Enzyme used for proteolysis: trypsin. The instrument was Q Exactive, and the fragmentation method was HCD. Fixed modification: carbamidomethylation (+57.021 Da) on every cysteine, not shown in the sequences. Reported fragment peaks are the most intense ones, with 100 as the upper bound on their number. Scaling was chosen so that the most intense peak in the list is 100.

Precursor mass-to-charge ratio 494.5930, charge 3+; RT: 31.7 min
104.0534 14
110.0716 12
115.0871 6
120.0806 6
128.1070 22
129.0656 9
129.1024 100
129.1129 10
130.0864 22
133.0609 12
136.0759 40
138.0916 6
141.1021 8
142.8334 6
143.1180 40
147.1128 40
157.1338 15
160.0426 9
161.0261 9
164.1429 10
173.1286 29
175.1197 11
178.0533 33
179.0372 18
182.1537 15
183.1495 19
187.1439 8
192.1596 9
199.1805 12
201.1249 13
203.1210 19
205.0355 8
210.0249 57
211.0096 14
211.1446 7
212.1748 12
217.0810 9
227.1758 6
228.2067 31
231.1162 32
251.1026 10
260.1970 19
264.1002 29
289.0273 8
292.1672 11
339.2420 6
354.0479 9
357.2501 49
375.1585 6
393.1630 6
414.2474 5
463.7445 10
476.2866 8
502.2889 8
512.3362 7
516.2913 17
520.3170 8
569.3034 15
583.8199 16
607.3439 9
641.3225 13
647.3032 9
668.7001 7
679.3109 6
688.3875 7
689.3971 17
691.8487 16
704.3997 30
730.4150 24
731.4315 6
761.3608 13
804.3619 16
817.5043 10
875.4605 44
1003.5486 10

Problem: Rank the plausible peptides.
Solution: VTDYKGNPSYPIK
Probability: 99%
Next best: n/a

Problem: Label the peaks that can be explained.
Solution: 129.10: y1-H2O | 130.09: y1-NH3 | 136.08: imm(Y) | 147.11: y1 | 173.13: a2 | 201.12: b2 | 260.20: y2 | 339.24: y3-H2O | 357.25: y3 | 502.29: y9²⁺ | 520.32: y4 | 583.82: y10²⁺ | 607.34: y5 | 641.32: y11²⁺ | 647.30: b6-NH3 | 691.85: y12²⁺ | 704.40: y6 | 761.36: b7-NH3 | 875.46: y8 | 1003.55: y9